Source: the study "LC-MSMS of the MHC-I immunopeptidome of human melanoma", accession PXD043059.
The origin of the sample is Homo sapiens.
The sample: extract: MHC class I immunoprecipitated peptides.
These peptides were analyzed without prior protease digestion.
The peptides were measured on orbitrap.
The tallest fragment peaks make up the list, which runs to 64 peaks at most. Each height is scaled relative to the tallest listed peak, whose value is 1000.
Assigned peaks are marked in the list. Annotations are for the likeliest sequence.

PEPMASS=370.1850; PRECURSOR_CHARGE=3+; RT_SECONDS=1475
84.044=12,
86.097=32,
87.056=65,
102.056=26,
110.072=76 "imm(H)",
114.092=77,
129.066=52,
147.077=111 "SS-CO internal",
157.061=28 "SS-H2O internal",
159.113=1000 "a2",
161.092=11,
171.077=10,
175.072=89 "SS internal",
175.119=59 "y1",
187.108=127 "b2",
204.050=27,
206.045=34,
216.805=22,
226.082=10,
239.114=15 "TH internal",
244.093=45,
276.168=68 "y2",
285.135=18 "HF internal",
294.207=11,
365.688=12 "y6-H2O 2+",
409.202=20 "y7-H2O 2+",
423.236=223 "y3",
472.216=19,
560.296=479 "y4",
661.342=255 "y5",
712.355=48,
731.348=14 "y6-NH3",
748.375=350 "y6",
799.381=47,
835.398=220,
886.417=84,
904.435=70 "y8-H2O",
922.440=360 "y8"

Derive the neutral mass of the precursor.
Neutral mass: 1107.533 Da; formula: (m/z − 1.00728) × 3.

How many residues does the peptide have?
10 residues in total.

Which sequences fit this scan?
* SVSSSTHFTR	confident, 99%

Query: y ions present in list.
y1, y2, y3, y4, y5, y6 and y8.

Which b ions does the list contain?
b2.

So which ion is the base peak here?
m/z 159.113 is due to a2, that is, the first 2 residues (SV), charge 1+, minus CO.